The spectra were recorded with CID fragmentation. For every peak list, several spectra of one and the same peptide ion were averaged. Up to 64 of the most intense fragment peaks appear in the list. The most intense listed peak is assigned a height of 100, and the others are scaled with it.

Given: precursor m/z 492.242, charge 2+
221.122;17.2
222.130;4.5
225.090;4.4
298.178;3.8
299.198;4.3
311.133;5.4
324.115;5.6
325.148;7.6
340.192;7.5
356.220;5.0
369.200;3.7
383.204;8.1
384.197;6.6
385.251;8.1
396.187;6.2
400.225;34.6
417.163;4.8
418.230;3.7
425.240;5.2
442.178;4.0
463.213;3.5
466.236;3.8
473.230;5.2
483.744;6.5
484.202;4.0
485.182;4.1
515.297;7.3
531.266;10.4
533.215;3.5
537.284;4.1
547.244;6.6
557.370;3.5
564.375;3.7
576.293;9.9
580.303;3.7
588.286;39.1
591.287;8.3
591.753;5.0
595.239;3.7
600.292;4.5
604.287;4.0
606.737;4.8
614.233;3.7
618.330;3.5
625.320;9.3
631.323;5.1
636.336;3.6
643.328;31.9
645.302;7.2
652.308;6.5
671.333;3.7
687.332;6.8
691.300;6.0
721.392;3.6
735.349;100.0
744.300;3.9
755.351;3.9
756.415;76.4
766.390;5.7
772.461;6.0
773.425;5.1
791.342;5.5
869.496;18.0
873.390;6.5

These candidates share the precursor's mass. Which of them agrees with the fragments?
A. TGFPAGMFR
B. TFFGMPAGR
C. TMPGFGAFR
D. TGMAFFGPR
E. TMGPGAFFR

The answer is TFFGMPAGR, option B.

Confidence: 0.99
Peak assignments: 735.35 [y7]; 588.29 [y6]; 400.23 [y4]; 221.12 [a2]; 531.27 [y5]; 383.20 [y4-NH3]; 396.19 [b3]; 791.34 [b8-H2O]; 222.13 [a2 M+1]